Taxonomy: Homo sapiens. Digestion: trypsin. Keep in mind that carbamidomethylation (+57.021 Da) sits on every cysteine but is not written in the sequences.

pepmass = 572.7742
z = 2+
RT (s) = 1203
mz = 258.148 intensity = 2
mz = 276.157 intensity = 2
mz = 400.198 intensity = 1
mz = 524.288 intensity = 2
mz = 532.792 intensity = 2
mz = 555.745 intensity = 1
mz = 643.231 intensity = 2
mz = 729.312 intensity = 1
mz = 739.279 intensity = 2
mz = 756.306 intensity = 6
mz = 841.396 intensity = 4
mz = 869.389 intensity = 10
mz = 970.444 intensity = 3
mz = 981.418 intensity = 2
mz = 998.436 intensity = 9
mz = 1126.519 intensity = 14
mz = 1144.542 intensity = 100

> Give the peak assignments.
mz,ion
276.157,y2
400.198,b3
643.231,b4
756.306,b5
869.389,b6
998.436,b7
258.148,y2-H2O
739.279,b5-NH3
981.418,b7-NH3
841.396,a6
970.444,a7
1144.542,parent

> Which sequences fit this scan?
NREY[+79.9663]LIEK
Reliability: 99%
Not ruled out: none

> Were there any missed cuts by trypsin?
After R2; 1 in total.

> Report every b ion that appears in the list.
b3, b4, b5, b6 and b7.

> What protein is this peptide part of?
STE20/SPS1-related proline-alanine-rich protein kinase (STK39, Q9UEW8), residues 342 to 349.

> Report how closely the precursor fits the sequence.
We calculate m/z 572.7735, so the error is +1.1 ppm.